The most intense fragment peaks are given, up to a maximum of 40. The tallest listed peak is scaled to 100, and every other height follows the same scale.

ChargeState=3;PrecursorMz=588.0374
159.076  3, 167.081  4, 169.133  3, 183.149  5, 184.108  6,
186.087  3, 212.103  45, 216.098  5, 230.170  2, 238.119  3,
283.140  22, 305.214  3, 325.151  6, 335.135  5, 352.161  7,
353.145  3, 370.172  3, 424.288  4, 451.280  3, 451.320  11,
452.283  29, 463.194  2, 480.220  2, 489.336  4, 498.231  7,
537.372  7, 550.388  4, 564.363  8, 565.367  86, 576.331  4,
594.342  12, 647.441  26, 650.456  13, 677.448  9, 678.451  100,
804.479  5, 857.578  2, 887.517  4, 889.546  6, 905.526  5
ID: (tmtpro)-TSTPLTPLPVK(tmtpro)
Confidence: 99%
Modified residues: a TMTpro tag on the N-terminus and a TMTpro tag on K11
Chemical formula: C69[13C]14H142N14[15N]4O22
Calculated mass: 1761.0897 Da
Error: +0.4 ppm
Explained intensity: 16%
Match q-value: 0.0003
Observed mass: 1761.090 Da
Explained peaks: 305.214 cleaved tag | 451.320 y1 | 550.388 y2 | 576.331 b3-H2O | 594.342 b3 | 647.441 y3 | 804.479 b5 | 857.578 y5 | 887.517 b6-H2O | 905.526 b6

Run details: Sample: Rattus norvegicus. Recorded for this sample: material: hippocampus; time: young adult (8 weeks old at start); tmt mix: ethanol gavage and water gavage rats; fraction: 15. The proteins were cleaved with trypsin. Acquisition instrument: Q Exactive HF.